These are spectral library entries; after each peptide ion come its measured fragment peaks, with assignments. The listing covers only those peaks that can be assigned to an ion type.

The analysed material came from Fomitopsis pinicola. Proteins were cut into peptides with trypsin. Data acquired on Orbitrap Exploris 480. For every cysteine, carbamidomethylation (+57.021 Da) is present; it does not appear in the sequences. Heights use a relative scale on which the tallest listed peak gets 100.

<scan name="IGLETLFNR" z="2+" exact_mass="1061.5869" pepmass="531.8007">
<ms2>
  <peak mass="120.08" RelativeIntensity="26" assignment="imm. F"/>
  <peak mass="171.11" RelativeIntensity="31" assignment="b2"/>
  <peak mass="175.12" RelativeIntensity="21" assignment="y1"/>
  <peak mass="215.14" RelativeIntensity="17" assignment="internal-TL"/>
  <peak mass="289.16" RelativeIntensity="12" assignment="y2"/>
  <peak mass="650.36" RelativeIntensity="54" assignment="y5"/>
  <peak mass="779.40" RelativeIntensity="59" assignment="y6"/>
  <peak mass="892.48" RelativeIntensity="14" assignment="y7"/>
  <peak mass="949.51" RelativeIntensity="100" assignment="y8"/>
</ms2>
</scan>
Conf.: confident, 99%

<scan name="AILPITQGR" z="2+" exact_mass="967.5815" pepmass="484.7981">
<ms2>
  <peak mass="157.13" RelativeIntensity="60" assignment="a2"/>
  <peak mass="175.12" RelativeIntensity="14" assignment="y1"/>
  <peak mass="185.13" RelativeIntensity="63" assignment="b2"/>
  <peak mass="461.24" RelativeIntensity="36" assignment="y4"/>
  <peak mass="574.33" RelativeIntensity="14" assignment="y5"/>
  <peak mass="671.38" RelativeIntensity="100" assignment="y6"/>
  <peak mass="767.44" RelativeIntensity="13" assignment="y7-NH3"/>
  <peak mass="784.47" RelativeIntensity="27" assignment="y7"/>
</ms2>
</scan>
Conf.: confident, 99%